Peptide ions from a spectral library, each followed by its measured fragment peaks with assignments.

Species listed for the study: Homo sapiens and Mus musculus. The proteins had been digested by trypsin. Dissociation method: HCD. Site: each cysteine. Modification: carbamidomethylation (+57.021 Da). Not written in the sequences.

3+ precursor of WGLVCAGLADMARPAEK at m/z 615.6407
110.07, int 7 | 117.10, int 6 | 120.08, int 55 | 129.10, int 18 = y1-H2O+ | 130.07, int 31 |
130.09, int 12 = y1-NH3+ | 132.08, int 21 | 133.04, int 13 = Imm-C(cam) | 136.08, int 11 | 141.07, int 4 |
143.12, int 14 = int GL-CO | 147.11, int 20 = y1+ | 159.09, int 100 = Imm-W | 170.06, int 47 | 171.11, int 10 = int GL |
173.13, int 7 | 175.12, int 9 | 185.16, int 12 = int LV-CO | 198.13, int 6 | 199.09, int 4 |
204.08, int 13 = int CA-CO | 213.16, int 5 = int LV | 227.08, int 25 | 232.07, int 12 = int CA | 233.16, int 6 |
240.13, int 6 | 242.15, int 5 = int AGL | 244.11, int 68 = b2+ | 260.11, int 10 = int VC | 261.16, int 7 |
270.18, int 6 = int GLV | 289.10, int 24 = int CAG | 304.16, int 7 | 312.17, int 12 | 340.17, int 13 |
357.19, int 27 = b3+ | 374.19, int 9 | 401.72, int 7 = y7++ | 402.17, int 9 | 428.27, int 5 |
433.20, int 8 | 439.23, int 8 | 444.25, int 16 = y4+ | 494.75, int 10 = y9++ | 501.25, int 5 |
546.29, int 13 | 551.29, int 7 = y10++ | 578.80, int 6 | 579.30, int 13 | 579.80, int 24 = y11++ |
594.36, int 9 | 600.35, int 9 = y5+ | 609.97, int 11 = precursor-NH3+++ | 621.34, int 9 | 621.84, int 18 |
635.34, int 9 | 635.84, int 16 | 671.38, int 17 = y6+ | 686.82, int 8 = y13-NH3++ | 693.36, int 6 |
694.36, int 7 | 695.34, int 65 = y13++ | 708.88, int 5 | 709.38, int 11 | 709.87, int 12 |
727.32, int 11 | 744.36, int 5 | 744.87, int 32 = y14++ | 759.90, int 5 | 773.40, int 6 |
773.90, int 12 | 774.40, int 13 | 780.39, int 10 | 801.41, int 9 = y15++ | 802.42, int 33 = y7+ |
815.40, int 5 | 824.42, int 5 | 829.92, int 27 = y16++ | 838.42, int 7 | 838.92, int 9 |
842.38, int 5 | 860.39, int 5 | 872.93, int 6 | 873.43, int 8 | 882.43, int 5 |
886.44, int 4 | 900.43, int 5 | 909.43, int 6 | 910.43, int 6 | 917.45, int 49 = y8+ |
946.43, int 6 | 970.49, int 5 = y9-H2O+ | 988.49, int 74 = y9+ | 1012.48, int 4 | 1101.57, int 18 = y10+ |
1113.53, int 8 | 1158.59, int 52 = y11+ | 1229.63, int 34 = y12+ | 1243.56, int 5 | 1389.66, int 17 = y13+
Est. probability: 0.99

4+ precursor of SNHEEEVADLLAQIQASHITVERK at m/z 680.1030
110.07, int 12 = Imm-H | 120.08, int 7 | 129.10, int 9 = y1-H2O+ | 136.08, int 9 | 143.12, int 4 = int VA-CO |
147.11, int 5 = y1+ | 157.13, int 4 | 159.09, int 4 | 171.11, int 4 = int VA | 173.13, int 4 = int TV-CO |
183.08, int 4 | 183.15, int 4 | 187.07, int 6 = int AD | 197.13, int 4 | 199.18, int 4 |
200.10, int 15 = int AQ | 201.12, int 8 = int TV | 211.14, int 4 | 214.16, int 4 = int QI-CO | 229.12, int 4 = int EV |
242.15, int 6 = int QI | 244.17, int 10 | 251.15, int 12 = int HI | 282.18, int 8 | 285.13, int 12 |
300.15, int 4 = int EVA | 303.21, int 4 = y2+ | 313.19, int 10 = int LAQ | 358.21, int 4 | 382.19, int 7 |
395.27, int 4 | 398.22, int 29 | 399.16, int 5 | 399.23, int 5 | 413.17, int 6 = b7++ |
428.26, int 5 | 429.25, int 6 | 432.26, int 3 = y3+ | 464.93, int 4 | 468.18, int 4 = b4+ |
506.20, int 24 = b9++ | 513.29, int 6 | 513.62, int 8 | 520.79, int 8 = y9++ | 529.26, int 6 |
532.32, int 14 | 548.75, int 4 | 554.33, int 9 | 562.75, int 11 = b10++ | 563.24, int 5 |
566.31, int 8 | 575.82, int 6 = y10-H2O++ | 576.32, int 12 = y10-NH3++ | 584.83, int 15 = y10++ | 597.22, int 5 = b5+ |
619.28, int 4 = b11++ | 632.37, int 13 = y5+ | 641.37, int 35 = y11++ | 651.40, int 18 | 652.35, int 11 |
676.87, int 5 | 696.39, int 11 = y12-H2O++ | 696.89, int 25 = y12-NH3++ | 705.40, int 30 = y12++ | 713.41, int 10 |
723.40, int 7 | 726.27, int 24 = b6+ | 727.25, int 6 | 732.41, int 7 = y13-NH3++ | 740.92, int 100 = y13++ |
743.43, int 4 | 745.46, int 7 = y6+ | 749.37, int 4 | 752.48, int 4 | 769.43, int 20 |
788.95, int 6 = y14-NH3++ | 797.46, int 41 = y14++ | 825.34, int 24 = b7+ | 826.32, int 7 | 854.00, int 7 = y15++ |
868.43, int 5 | 882.52, int 9 = y7+ | 896.37, int 9 = b8+ | 897.35, int 3 | 903.95, int 8 |
907.43, int 6 | 911.51, int 15 = y16++ | 913.45, int 4 | 947.03, int 5 = y17++ | 969.55, int 13 = y8+ |
984.53, int 8 | 985.52, int 4 | 1011.40, int 70 = b9+ | 1025.42, int 4 | 1040.58, int 16 = y9+ |
1060.54, int 4 | 1124.49, int 31 = b10+ | 1149.62, int 5 | 1168.65, int 14 = y10+ | 1281.72, int 7 = y11+
Est. probability: 0.99

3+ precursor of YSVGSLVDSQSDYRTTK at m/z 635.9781
110.07, int 11 | 112.09, int 6 = Imm-R-NH3 | 120.08, int 7 | 129.10, int 37 = y1-H2O+ | 130.09, int 13 = y1-NH3+ |
136.08, int 90 = Imm-Y | 141.10, int 5 | 147.11, int 26 = y1+ | 157.10, int 4 | 157.13, int 22 |
159.09, int 5 | 159.11, int 6 | 169.10, int 5 | 173.13, int 5 | 175.12, int 8 |
185.13, int 15 | 185.16, int 8 | 199.16, int 6 | 199.18, int 100 | 200.14, int 19 |
201.09, int 5 | 201.12, int 6 | 213.16, int 5 | 221.09, int 4 | 223.11, int 29 = a2+ |
227.17, int 27 | 233.09, int 8 = b2-H2O+ | 240.13, int 10 = int GSL-H2O | 244.13, int 5 | 246.12, int 8 |
249.16, int 4 | 251.10, int 17 = b2+ | 258.14, int 8 = int GSL | 274.12, int 8 | 278.15, int 11 |
332.16, int 4 = b3-H2O+ | 347.13, int 7 | 389.14, int 6 | 436.22, int 6 | 543.26, int 7 = y9++ |
596.27, int 4 | 617.31, int 9 | 626.82, int 5 | 629.31, int 4 | 650.31, int 9 = y11++ |
650.82, int 4 | 668.37, int 12 = y5+ | 680.66, int 8 | 693.32, int 4 | 706.84, int 11 = y12++ |
707.35, int 5 | 731.81, int 5 | 750.36, int 14 = y13++ | 760.36, int 5 | 761.36, int 5 |
769.88, int 6 = y14-H2O++ | 778.87, int 34 = y14++ | 782.38, int 5 | 783.39, int 7 = y6+ | 795.33, int 8 |
802.37, int 6 | 810.87, int 10 | 828.42, int 20 = y15++ | 828.91, int 13 | 830.38, int 4 |
838.39, int 5 | 846.39, int 5 | 847.40, int 6 | 851.34, int 4 | 859.84, int 10 |
860.36, int 16 | 862.93, int 4 = y16-H2O++ | 864.41, int 7 | 865.42, int 7 | 870.43, int 12 = y7+ |
871.93, int 19 = y16++ | 878.92, int 5 | 879.40, int 5 | 881.92, int 6 | 895.37, int 14 |
895.86, int 19 | 932.45, int 4 | 932.93, int 5 | 933.44, int 8 | 960.94, int 12 |
961.44, int 17 | 989.38, int 4 | 1033.96, int 5 | 1042.49, int 15 | 1042.98, int 25 |
1043.96, int 6 | 1085.52, int 17 = y9+ | 1099.50, int 6 | 1183.49, int 5 | 1200.55, int 31 = y10+ |
1299.61, int 13 = y11+ | 1391.61, int 5 | 1392.63, int 5 | 1519.69, int 5 | 1621.71, int 7
Est. probability: 0.99